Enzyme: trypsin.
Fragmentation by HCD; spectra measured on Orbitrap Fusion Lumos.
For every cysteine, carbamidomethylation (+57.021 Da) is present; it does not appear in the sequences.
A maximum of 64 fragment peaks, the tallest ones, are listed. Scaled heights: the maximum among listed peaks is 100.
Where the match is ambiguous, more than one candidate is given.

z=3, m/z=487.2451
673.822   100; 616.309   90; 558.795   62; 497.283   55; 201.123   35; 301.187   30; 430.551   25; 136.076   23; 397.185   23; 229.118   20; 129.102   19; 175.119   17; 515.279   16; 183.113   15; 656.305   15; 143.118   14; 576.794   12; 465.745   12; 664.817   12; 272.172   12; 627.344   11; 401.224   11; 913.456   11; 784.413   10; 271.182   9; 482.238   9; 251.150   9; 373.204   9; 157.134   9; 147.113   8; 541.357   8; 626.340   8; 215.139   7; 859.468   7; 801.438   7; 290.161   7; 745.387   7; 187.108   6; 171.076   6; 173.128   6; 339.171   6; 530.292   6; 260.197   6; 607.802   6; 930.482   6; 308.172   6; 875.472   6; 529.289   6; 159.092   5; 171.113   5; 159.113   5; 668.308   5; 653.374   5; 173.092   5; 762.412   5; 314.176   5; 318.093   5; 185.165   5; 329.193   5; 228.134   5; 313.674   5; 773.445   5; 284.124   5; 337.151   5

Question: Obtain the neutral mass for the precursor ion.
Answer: 1458.713 Da, i.e. (m/z − 1.00728) × 3.

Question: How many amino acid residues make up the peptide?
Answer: It has 12 residues.

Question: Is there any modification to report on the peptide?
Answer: Nope.

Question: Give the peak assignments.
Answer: {"y1 +R": 175.119, "y2 +P": 272.172, "y4 +IR": 541.357, "y4 2+": 271.182, "y6 +ME": 801.438, "y6 2+": 401.224, "y7 +E": 930.482, "y7 2+": 465.745, "y8 2+ +V": 515.279, "y9 2+ +S": 558.795, "y10 2+ +D": 616.309, "y11 2+ +D": 673.822, "b2 +LD": 229.118, "y5-NH3": 653.374, "y6-NH3": 784.413, "y7-NH3": 913.456, "y11-H2O 2+": 664.817, "a2": 201.123, "internal SV-CO": 159.113, "internal SV": 187.108, "internal DDS": 318.093}

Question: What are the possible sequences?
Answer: LDDSVEMEIRPR 0.99

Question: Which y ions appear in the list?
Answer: y1, y2, y4, y6, y7, y8, y9, y10 and y11.

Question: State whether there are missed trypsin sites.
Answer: No, none.

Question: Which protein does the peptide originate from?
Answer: Dolichyl-diphosphooligosaccharide--protein glycosyltransferase subunit 1 (RPN1, P04843), residues 308 to 319.